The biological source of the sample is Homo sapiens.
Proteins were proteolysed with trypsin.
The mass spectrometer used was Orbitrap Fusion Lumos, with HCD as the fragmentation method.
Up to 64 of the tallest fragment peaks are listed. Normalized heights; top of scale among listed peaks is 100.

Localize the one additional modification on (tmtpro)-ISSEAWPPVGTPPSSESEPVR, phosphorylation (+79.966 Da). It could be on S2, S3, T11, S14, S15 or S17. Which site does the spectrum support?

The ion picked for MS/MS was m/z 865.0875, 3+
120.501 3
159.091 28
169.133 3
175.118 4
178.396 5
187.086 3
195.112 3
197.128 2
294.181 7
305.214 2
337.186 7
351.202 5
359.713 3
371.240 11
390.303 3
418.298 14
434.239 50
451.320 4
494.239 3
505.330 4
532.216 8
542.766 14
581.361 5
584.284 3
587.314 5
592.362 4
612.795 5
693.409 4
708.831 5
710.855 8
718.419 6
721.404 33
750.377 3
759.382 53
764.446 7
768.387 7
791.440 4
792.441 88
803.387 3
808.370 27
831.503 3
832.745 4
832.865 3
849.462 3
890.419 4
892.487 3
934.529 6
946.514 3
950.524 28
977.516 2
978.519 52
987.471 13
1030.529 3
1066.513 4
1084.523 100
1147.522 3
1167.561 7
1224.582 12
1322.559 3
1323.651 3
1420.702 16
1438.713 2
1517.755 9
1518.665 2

The location is T11: (tmtpro)-ISSEAWPPVGT(ph)PPSSESEPVR. T11, not S14, is consistent with y10++ at 542.766, y9+ at 987.471 and y10+ at 1084.523. T11, not S15, is consistent with y10++ at 542.766, y9+ at 987.471 and y10+ at 1084.523. Ion evidence (y10++ at 542.766, y9+ at 987.471 and y10+ at 1084.523) fits T11, not S17.

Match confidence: 99%
Assigned peaks: 175.118 -> y1+ | 371.240 -> y3+ | 587.314 -> y5+ | 803.387 -> y7+ | 890.419 -> y8+ | 987.471 -> y9+ | 494.239 -> y9++ | 1084.523 -> y10+ | 542.766 -> y10++ | 1322.559 -> y12+ | 808.370 -> y15++ | 418.298 -> b1+ | 505.330 -> b2+ | 592.362 -> b3+ | 721.404 -> b4+ | 792.441 -> b5+ | 978.519 -> b6+ | 1066.513 -> y10-H2O+ | 1167.561 -> y11-H3PO4+ | 584.284 -> y11-H3PO4++ | 1224.582 -> y12-H3PO4+ | 612.795 -> y12-H3PO4++ | 1323.651 -> y13-H3PO4+ | 1420.702 -> y14-H3PO4+ | 710.855 -> y14-H3PO4++ | 1517.755 -> y15-H3PO4+ | 759.382 -> y15-H3PO4++ | 390.303 -> a1+ | 693.409 -> a4+ | 764.446 -> a5+ | 950.524 -> a6+ | 169.133 -> internal PV-CO | 195.112 -> internal PP | 197.128 -> internal PV | 294.181 -> internal PPV | 351.202 -> internal PPVG | 532.216 -> internal PPVGT(ph) | 159.091 -> imm. W | 305.214 -> whole tag